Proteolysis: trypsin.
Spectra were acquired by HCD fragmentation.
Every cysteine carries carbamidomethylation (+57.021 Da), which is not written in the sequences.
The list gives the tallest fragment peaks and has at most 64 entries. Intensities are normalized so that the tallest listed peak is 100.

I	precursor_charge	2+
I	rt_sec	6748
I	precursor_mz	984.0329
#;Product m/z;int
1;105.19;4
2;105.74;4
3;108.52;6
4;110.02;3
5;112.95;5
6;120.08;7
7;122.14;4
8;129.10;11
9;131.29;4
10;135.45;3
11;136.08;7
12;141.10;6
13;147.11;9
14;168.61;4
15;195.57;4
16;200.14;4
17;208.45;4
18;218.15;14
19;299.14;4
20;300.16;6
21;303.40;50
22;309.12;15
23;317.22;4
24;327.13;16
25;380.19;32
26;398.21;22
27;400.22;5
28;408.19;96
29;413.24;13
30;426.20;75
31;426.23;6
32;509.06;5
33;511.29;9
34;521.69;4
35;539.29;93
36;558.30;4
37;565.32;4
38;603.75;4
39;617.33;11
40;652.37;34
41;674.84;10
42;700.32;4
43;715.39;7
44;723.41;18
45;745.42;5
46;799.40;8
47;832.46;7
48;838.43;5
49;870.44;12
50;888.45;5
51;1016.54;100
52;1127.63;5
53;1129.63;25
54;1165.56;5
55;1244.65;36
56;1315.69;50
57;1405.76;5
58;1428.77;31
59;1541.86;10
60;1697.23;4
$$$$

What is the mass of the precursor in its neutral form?
Subtract 1.00728 from the m/z and multiply the result by 2: 1966.051 Da.

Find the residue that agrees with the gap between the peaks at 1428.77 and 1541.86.
The distance between the peaks is 113.09, which fits the residue mass of leucine or isoleucine (L/I), 113.08.

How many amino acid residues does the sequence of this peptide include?
20 residues long.

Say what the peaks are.
mz,ion
147.11,y1 +K
218.15,y2 +A
317.22,y3 +V
617.33,y6 +GNE
745.42,y7 +K
832.46,y8 +S
1016.54,y10 +PS
1129.63,y11 +L
565.32,y11++
1244.65,y12 +D
1315.69,y13 +A
1428.77,y14 +L
1541.86,y15 +I
327.13,b4
426.20,b5 +V
539.29,b6 +I
652.37,b7 +L
723.41,b8 +A
838.43,b9 +D
129.10,y1-H2O
200.14,y2-H2O
309.12,b4-H2O
408.19,b5-H2O
299.14,a4
398.21,a5
511.29,a6
300.16,internal LAD
400.22,internal PSSK
413.24,internal ILAD

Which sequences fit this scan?
[Gln->pyro-Glu]-QGASVILADLPSSKGNEVAK, 0.99

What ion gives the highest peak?
m/z 1016.54, ion y10, the last 10 residues (PSSKGNEVAK), charge 1+.

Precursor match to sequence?
+7.2 ppm, based on a calculated m/z of 984.0258.

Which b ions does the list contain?
b4, b5, b6, b7, b8 and b9.